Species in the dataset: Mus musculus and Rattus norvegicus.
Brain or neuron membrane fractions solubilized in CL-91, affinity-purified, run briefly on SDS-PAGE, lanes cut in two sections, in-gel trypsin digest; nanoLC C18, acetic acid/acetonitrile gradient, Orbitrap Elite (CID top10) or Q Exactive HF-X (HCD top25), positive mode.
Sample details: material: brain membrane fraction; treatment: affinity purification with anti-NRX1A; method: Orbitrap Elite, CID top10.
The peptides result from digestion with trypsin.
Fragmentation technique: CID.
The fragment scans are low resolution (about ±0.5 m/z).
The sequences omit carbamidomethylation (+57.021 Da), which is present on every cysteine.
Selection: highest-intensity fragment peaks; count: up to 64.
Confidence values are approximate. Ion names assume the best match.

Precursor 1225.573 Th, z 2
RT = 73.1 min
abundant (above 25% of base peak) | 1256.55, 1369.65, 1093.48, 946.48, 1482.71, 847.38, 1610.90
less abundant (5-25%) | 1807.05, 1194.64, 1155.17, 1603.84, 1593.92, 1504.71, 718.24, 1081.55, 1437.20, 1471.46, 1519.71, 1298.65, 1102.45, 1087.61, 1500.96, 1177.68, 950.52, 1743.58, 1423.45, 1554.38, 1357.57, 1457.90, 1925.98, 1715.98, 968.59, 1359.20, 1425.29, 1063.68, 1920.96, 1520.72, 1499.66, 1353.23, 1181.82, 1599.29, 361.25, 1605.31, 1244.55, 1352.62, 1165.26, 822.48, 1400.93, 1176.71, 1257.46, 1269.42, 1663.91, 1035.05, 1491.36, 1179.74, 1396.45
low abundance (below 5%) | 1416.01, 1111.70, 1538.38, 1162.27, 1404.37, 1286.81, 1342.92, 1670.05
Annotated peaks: 361.25: y3; 718.24: y6; 822.48: b8-18; 847.38: y7; 946.48: y8; 950.52: b9-18; 968.59: b9; 1081.55: b10; 1093.48: y9; 1176.71: b11-18; 1177.68: b11-17; 1194.64: b11; 1256.55: y10; 1257.46: y10 iso1; 1352.62: y11-17; 1357.57: b12; 1369.65: y11; 1482.71: y12; 1504.71: b13; 1603.84: b14; 1610.90: y13; 1715.98: b15-17; 1807.05: y15; 1920.96: y16
Match: LEGDDNPVQLIYFVENQDGER (prob. 0.99)
Mods: none; Formula: C106H160N28O39; Backbone bonds with an ion: 11 of 20; Observed mass: 2449.131 Da; Order taken from the database: L1-D5, P7-V8, N16-D18, G19-R21